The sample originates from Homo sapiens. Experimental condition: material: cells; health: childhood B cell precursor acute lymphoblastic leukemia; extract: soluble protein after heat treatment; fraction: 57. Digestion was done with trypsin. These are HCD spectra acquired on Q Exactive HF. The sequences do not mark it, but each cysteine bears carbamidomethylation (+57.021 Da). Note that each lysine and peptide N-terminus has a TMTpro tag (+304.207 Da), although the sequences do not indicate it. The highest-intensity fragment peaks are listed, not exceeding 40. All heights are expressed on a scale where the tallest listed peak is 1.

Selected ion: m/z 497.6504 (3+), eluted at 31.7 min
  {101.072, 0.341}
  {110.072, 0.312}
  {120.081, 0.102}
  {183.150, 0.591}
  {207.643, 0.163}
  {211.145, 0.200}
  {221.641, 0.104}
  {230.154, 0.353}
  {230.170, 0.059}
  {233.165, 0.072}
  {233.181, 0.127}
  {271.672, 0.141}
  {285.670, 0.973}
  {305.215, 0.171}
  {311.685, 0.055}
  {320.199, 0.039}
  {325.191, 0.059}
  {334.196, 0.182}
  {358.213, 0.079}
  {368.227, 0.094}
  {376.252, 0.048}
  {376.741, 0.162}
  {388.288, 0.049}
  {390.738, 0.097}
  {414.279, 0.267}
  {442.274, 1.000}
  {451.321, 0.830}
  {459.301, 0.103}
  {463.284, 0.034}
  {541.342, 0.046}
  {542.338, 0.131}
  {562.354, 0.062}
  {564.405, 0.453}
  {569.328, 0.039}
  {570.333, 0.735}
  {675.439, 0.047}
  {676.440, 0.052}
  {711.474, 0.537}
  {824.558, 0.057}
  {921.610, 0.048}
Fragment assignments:
immonium Q 101.072
immonium H 110.072
immonium F 120.081
internal PI-CO 183.150
internal PI 211.145
b1^2 221.641
b2^2 285.670
intact tag 305.215
b3-H2O^2 325.191
b3^2 334.196
internal PIF 358.213
b4^2 390.738
a1 414.279
b1 442.274
y1 451.321
a2 542.338
y2 564.405
b2 570.333
y3 711.474
y4 824.558
y5 921.610
Peptide: HQPIFIK
P(correct): 99%
Also possible: none found
PTMs: only the fixed ones
Formula: C59[13C]14H117N13[15N]4O15
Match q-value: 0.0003
Taxon: Homo sapiens
Measured neutral mass: 1489.929 Da